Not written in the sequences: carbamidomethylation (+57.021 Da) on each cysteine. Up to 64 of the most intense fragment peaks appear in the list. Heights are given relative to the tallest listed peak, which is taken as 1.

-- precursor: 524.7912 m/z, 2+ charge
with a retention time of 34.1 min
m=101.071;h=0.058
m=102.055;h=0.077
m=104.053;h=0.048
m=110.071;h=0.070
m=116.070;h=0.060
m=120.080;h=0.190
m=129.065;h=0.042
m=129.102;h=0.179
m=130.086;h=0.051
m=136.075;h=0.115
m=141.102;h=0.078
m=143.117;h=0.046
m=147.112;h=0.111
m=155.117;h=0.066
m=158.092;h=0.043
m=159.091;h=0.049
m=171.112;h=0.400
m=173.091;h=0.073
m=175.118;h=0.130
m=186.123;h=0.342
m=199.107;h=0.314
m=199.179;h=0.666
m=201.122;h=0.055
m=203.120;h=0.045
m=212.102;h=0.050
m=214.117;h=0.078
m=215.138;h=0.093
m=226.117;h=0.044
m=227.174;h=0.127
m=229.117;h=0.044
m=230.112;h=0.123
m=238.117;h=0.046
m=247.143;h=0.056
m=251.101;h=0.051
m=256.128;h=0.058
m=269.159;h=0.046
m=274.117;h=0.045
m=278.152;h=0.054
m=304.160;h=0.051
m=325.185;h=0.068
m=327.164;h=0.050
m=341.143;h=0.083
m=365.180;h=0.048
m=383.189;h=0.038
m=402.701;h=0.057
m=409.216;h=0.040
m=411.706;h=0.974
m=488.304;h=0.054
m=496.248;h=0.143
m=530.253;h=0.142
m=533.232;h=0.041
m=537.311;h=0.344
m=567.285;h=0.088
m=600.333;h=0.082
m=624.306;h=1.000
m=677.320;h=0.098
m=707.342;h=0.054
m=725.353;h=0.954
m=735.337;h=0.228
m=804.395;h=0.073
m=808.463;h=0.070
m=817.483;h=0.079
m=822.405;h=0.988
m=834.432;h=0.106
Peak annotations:
175.12 → y1 +R
409.22 → y3 +SF
496.25 → y4 +S
567.29 → y5 +A
624.31 → y6 +G
725.35 → y7 +T
822.41 → y8 +P
411.71 → y8 2+
227.17 → b2 +LL
158.09 → y1-NH3
707.34 → y7-H2O
804.40 → y8-H2O
402.70 → y8-H2O 2+
199.18 → a2
101.07 → internal-GA-CO
129.07 → internal-GA
171.11 → internal-PT-CO
199.11 → internal-PT
212.10 → internal-TGA-H2O
230.11 → internal-TGA
238.12 → internal-PTG-H2O
256.13 → internal-PTG
327.16 → internal-PTGA
120.08 → immonium F
Putative IDs:
1. LLPTGASSFR [99%]
Modifications: none; Elemental formula: C47H77N13O14; Calculated mass: 1047.5713 Da; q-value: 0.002; Order not fixed by the main ion series: S8-F9

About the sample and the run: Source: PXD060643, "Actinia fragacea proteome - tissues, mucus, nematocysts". organism=Actinia fragacea. Sample details: extract: SDT buffer protein extract, trypsin digest. The digestion used trypsin. For these measurements the instrument was Q Exactive HF and fragmentation was done by HCD.